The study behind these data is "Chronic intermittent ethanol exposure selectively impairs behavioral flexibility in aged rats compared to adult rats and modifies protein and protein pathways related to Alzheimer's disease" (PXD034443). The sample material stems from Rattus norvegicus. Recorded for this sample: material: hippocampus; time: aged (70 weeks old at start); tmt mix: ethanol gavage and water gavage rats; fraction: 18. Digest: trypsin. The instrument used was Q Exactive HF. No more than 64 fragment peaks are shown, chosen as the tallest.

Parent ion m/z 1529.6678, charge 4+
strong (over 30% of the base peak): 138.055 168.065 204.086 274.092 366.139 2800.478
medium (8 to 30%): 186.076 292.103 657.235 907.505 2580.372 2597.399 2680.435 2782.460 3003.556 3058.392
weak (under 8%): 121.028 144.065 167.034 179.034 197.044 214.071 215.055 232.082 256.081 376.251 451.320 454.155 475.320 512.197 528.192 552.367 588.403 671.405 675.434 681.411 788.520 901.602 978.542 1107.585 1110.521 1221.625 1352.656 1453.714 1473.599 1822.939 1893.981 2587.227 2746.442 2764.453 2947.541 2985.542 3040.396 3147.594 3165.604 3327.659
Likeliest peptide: [TMTpro]-AVISLLNETMNEAPEETK[TMTpro] with an N-glycan of about 3518 Da, composition not settled (confidence 0.90)
Precursor neutral mass: 6114.642 Da
Marked peaks:
oxonium HexNAc: 204.086
oxonium HexNAc fragment: 138.055
Y1: 2800.478
oxonium HexHexNAc: 366.139
oxonium NeuAc-H2O: 274.092
oxonium HexNAc-2H2O: 168.065
oxonium HexNAc-H2O: 186.076
oxonium NeuAc: 292.103
Y0: 2597.399
y5: 907.505
Y2: 3003.556
oxonium HexHexNAcNeuAc: 657.235
y6: 978.542
Y3: 3165.604
Y4: 3327.659
oxonium HexNAc fragment: 144.065
oxonium HexHexNAcFuc: 512.197
oxonium Hex2HexNAc: 528.192
b6: 901.602
b3: 588.403
y1: 451.320
y8: 1221.625
y10: 1453.714
b5: 788.520
y2: 552.367
b2: 475.320
y7: 1107.585
b4: 675.434
y3: 681.411
b1: 376.251
y9: 1352.656